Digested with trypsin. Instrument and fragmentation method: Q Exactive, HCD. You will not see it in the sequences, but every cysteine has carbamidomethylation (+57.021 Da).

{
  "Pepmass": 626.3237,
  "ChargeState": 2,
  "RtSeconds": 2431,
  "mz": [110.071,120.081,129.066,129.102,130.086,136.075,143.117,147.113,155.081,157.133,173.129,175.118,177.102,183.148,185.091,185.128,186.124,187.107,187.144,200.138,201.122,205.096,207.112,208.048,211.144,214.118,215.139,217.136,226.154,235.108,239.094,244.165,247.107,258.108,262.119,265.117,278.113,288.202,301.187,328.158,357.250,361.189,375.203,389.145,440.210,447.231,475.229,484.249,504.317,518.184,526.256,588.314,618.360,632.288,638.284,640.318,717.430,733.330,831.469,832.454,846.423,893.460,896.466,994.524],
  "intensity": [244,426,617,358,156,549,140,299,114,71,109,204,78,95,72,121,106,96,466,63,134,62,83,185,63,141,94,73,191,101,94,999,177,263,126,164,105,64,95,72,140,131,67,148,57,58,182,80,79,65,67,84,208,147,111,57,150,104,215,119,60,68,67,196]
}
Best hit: GAEYNVNFLPK
Certainty: 0.99
Formula: C58H86N14O17
Theoretical neutral mass: 1250.6295 Da
Cleavages seen: 9 of 10
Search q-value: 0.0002
Neutral mass: 1250.633 Da
Assigned peaks: 120.081 [imm. F]; 129.066 [b2]; 129.102 [y1-H2O]; 130.086 [y1-NH3]; 136.075 [imm. Y]; 147.113 [y1]; 183.148 [int(LP-CO)]; 186.124 [int(NV-CO)]; 211.144 [int(LP)]; 214.118 [int(NV)]; 226.154 [y2-H2O]; 244.165 [y2]; 258.108 [b3]; 262.119 [int(NF)]; 278.113 [int(YN)]; 357.250 [y3]; 361.189 [int(VNF)]; 375.203 [int(NFL)]; 475.229 [int(NVNF)]; 504.317 [y4]; 518.184 [b5-NH3]; 618.360 [y5]; 717.430 [y6]; 831.469 [y7]; 994.524 [y8]